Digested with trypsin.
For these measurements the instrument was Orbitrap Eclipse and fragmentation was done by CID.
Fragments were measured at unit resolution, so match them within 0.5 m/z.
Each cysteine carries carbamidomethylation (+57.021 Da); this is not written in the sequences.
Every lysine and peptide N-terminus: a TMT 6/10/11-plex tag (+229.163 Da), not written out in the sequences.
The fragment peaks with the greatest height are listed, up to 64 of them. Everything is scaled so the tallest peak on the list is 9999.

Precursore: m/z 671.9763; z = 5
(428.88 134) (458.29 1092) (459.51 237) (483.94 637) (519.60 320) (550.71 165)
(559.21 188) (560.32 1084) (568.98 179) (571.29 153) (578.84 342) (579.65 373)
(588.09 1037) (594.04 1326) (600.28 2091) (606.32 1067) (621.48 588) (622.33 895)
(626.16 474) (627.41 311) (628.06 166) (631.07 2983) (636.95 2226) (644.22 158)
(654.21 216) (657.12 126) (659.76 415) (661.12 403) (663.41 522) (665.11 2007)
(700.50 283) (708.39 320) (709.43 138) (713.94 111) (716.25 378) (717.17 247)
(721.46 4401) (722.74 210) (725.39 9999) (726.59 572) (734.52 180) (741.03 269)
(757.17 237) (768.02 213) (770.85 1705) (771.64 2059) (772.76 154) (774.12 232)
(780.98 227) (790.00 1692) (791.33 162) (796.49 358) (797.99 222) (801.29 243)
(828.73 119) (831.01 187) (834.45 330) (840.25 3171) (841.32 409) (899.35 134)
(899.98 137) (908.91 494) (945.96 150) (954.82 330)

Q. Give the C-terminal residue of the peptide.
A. Arginine, i.e. R.

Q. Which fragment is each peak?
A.
725.39: y6
606.32: y16^3+
458.29: b2 +LD
700.50: b4 +LE
665.11: b9^2+
721.46: b10^2+ +L
770.85: b11^2+ +V
594.04: b13^3+ +HT
636.95: b14^3+ +E
600.28: b8^2+ or y16-18^3+
840.25: y15^2+ or b20^3+

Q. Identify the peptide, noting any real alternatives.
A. LDLERETIELVHTEPTNVAQLPSRIPR
Posterior probability: 0.99